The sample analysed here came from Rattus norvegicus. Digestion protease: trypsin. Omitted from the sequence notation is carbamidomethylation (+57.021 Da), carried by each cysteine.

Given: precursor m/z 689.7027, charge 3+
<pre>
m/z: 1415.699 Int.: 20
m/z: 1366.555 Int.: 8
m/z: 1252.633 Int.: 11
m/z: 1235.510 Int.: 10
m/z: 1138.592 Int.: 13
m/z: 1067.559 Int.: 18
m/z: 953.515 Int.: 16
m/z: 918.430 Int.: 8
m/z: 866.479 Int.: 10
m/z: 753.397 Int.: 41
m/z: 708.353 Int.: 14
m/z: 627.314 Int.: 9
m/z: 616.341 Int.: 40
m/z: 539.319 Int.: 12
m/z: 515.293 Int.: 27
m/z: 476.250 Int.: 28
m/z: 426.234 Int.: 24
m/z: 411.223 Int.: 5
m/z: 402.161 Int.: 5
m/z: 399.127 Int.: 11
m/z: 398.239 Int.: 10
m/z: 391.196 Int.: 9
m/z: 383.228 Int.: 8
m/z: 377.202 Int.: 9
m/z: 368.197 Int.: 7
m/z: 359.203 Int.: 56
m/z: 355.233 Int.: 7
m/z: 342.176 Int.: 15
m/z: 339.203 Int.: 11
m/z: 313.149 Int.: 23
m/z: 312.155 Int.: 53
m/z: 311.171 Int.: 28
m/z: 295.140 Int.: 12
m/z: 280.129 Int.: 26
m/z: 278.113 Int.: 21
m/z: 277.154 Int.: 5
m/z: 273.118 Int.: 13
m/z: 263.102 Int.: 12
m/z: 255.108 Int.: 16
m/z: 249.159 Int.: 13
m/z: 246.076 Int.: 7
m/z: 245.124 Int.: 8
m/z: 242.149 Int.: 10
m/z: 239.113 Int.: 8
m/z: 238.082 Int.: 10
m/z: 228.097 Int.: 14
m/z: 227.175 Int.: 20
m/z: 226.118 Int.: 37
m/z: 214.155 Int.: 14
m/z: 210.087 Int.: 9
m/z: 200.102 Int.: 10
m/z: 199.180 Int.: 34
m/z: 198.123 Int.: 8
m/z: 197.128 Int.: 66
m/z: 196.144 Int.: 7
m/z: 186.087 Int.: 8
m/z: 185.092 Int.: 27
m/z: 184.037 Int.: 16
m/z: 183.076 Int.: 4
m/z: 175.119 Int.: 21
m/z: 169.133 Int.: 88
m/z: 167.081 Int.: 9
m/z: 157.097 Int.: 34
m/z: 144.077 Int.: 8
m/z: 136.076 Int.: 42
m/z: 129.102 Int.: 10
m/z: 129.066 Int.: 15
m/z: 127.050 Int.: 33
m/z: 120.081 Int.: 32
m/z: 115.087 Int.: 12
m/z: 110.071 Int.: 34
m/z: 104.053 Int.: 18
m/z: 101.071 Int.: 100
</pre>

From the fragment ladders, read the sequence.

The neutral mass calculated from the precursor m/z 689.7027 and charge 3+ is 2066.086 Da.

From a start of water plus a proton (19.018), the y ions read from the C-terminal end:
y1 175.119: +156.101 = R
y3 359.203: +184.084 = possibly P + S (order not shown)
y ion 515.293: +156.090 = possibly R, or G + V (order not shown)
y ion 616.341: +101.048 = T
y ion 753.397: +137.056 = H
y ion 866.479: +113.082 = L/I
y ion 953.515: +87.036 = S
y ion 1067.559: +114.044 = N
y ion 1138.592: +71.033 = A
y ion 1252.633: +114.041 = N
y ion 1415.699: +163.066 = Y
Interval from the last y ion to the full peptide (MH+): 651.39 = an unread stretch

b fragments, read from the N-terminus, starting with one proton (1.007):
b2 185.092: +184.085 = possibly P + S (order not shown)
b3 313.149: +128.057 = Q
b4 426.234: +113.085 = L/I
b5 539.319: +113.085 = L/I

Joining the ladders at b 539.319 and y 1415.699: 113.08 = L/I

Combined: <gap 184.085>QLLLYNANSLHT<gap 156.090><gap 184.084>R. These steps give only the mass of each gap. Mass does not tell L from I, so L stands for either.

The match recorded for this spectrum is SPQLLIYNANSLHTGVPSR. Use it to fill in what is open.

184.085 = SP (calculated 184.085)
156.090 = GV (calculated 156.090)
184.084 = PS (calculated 184.085)
The whole peptide comes to 2066.091 Da, against 2066.086 measured.

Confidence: 99%
Explained peaks:
  175.119 y1 +R
  359.203 y3 +PS
  515.293 y5 +GV
  616.341 y6 +T
  753.397 y7 +H
  377.202 y7(2+)
  866.479 y8 +L
  953.515 y9 +S
  1067.559 y10 +N
  1138.592 y11 +A
  1252.633 y12 +N
  1415.699 y13 +Y
  708.353 y13(2+)
  185.092 b2 +SP
  313.149 b3 +Q
  426.234 b4 +L
  539.319 b5 +L
  245.124 y2-NH3
  342.176 y3-NH3
  368.197 y7-H2O(2+)
  167.081 b2-H2O
  295.140 b3-H2O
  157.097 a2
  398.239 a4
  255.108 int ANS-H2O
  273.118 int ANS
  339.203 int PQL
  355.233 int QLL
  391.196 int IYN
  101.071 imm Q
  110.071 imm H
  136.076 imm Y